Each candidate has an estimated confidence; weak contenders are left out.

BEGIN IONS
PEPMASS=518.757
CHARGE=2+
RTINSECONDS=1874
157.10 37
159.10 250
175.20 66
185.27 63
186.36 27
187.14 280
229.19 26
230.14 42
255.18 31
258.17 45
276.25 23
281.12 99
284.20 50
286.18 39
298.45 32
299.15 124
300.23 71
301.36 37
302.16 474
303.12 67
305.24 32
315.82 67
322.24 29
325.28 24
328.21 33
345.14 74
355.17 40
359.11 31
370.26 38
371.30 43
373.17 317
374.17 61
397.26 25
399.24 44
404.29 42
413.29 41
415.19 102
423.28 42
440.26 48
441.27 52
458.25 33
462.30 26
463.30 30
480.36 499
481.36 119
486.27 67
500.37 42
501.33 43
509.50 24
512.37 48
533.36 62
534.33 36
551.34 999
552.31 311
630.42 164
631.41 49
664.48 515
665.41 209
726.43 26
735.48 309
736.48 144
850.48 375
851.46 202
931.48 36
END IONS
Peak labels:
175.20  y1 +R
322.24  y2 +F
423.28  y3 +T
480.36  y4 +G
551.34  y5 +A
276.25  y5 2+
664.48  y6 +L
735.48  y7 +A
850.48  y8 +D
187.14  b2 +DA
302.16  b3 +D
373.17  b4 +A
486.27  b5 +L
305.24  y2-NH3
462.30  y4-H2O
463.30  y4-NH3
533.36  y5-H2O
284.20  b3-H2O
355.17  b4-H2O
159.10  a2
345.14  a4
458.25  a5
374.17  b4 M+1
481.36  y4 M+1
552.31  y5 M+1
665.41  y6 M+1
736.48  y7 M+1
851.46  y8 M+1
Proposed peptides:
1. DADALAGTFR - 99%
Explained intensity: 76%
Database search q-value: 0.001

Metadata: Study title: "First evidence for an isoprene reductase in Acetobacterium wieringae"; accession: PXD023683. Sample details: organism: enrichment culture (Acetobacterium wieringae and Comamonas sp.); material: cells; medium: H2/bicarbonate minimal medium; treatment: no isoprene; time: 10 days. Digestion enzyme: trypsin. The instrument in this experiment was Orbitrap Fusion Lumos; ions were fragmented by HCD. Fragment tolerance: 0.5 m/z.